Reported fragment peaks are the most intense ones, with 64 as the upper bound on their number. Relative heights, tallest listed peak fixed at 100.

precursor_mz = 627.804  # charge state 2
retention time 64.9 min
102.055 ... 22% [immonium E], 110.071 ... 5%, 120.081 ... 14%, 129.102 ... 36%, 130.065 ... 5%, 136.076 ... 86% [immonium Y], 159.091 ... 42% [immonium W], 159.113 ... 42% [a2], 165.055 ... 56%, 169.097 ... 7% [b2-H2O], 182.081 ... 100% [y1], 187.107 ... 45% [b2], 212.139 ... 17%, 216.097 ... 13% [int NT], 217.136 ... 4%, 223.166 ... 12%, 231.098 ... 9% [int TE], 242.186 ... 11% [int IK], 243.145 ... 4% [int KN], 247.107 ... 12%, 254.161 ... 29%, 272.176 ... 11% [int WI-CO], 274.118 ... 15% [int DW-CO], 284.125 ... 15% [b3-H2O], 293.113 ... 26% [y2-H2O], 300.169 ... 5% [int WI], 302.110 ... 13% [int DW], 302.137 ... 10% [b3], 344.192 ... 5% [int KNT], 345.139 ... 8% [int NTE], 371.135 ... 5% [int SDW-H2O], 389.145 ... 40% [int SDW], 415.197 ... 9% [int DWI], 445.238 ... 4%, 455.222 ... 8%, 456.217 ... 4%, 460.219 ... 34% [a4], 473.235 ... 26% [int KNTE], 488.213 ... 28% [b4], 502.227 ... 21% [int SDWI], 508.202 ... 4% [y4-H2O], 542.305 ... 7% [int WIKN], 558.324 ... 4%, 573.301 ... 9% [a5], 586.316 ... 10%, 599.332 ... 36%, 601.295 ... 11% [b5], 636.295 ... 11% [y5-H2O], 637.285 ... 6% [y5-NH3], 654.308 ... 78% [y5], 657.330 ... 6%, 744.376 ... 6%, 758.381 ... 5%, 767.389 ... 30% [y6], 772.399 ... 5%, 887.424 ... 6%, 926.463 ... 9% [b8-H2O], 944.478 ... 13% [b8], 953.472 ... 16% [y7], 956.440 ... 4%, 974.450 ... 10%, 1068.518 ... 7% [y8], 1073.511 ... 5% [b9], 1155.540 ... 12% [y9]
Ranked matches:
#1 VSDWIKNTEY [99%]
Modifications: none
Chemical formula: C57H83N13O19
Matched intensity: 74%
From protein: E3 ubiquitin-protein ligase HACE1 (HACE1, Q8IYU2)
Residues: 793-802
Organism: Homo sapiens
Stretches of unproven order: K6-T8

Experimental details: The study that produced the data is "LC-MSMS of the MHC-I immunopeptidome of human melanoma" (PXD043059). Sample: Homo sapiens. Conditions of this sample: extract: MHC class I immunoprecipitated peptides. Enzyme field: none; sample not digested. Data acquired on orbitrap.